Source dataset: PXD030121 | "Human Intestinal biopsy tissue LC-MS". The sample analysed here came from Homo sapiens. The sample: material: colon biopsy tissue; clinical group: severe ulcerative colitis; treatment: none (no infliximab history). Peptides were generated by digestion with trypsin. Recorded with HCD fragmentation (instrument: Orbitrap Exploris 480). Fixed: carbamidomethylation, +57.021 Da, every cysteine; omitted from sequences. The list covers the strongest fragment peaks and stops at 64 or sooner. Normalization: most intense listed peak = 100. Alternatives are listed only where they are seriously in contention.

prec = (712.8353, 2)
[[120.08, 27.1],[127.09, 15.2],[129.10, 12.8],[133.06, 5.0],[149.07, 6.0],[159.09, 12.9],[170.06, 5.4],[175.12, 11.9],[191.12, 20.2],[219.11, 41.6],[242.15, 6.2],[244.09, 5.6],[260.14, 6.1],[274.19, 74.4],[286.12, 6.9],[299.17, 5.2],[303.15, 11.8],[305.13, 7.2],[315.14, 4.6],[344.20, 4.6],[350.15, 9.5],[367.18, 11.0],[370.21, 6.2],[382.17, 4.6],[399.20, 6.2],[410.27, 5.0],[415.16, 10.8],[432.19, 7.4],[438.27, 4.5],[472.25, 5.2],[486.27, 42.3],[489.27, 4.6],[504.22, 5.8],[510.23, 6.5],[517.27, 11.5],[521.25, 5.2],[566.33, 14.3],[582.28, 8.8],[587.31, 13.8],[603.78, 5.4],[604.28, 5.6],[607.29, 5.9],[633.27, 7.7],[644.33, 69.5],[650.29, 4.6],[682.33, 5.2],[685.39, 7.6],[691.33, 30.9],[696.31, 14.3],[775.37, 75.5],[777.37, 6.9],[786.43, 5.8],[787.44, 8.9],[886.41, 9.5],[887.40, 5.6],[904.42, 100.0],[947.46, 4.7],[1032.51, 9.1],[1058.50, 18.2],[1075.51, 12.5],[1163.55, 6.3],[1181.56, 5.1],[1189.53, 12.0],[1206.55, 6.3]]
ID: FAMK[Carbamyl]EMGTPDVR (90%)
Mods: carbamylation on K4; Chemical formula: C60H97N17O19S2; Monoisotopic mass: 1423.6588 Da; Mass error: -1.9 ppm; Bonds covered: 9 of 11; Protein: Large ribosomal subunit protein eL31 (RPL31, P62899); Protein positions: 52-63; Observed mass: 1423.656 Da
Labelled peaks:
904.42  y8
775.37  y7
274.19  y2
644.33  y6
486.27  y4
219.11  b2
120.08  imm(F)
191.12  a2
1058.50  y9-NH3
587.31  y5
1075.51  y9
1189.53  y10-NH3
175.12  y1
303.15  int. MK[Carbamyl]
886.41  y8-H2O
350.15  b3
633.27  b5-NH3
432.19  int. MK[Carbamyl]E
1206.55  y10
504.22  b4-NH3
604.28  y10²⁺ M+1
887.40  y8-NH3
603.78  y10²⁺
521.25  b4
382.17  b6-H2O²⁺
650.29  b5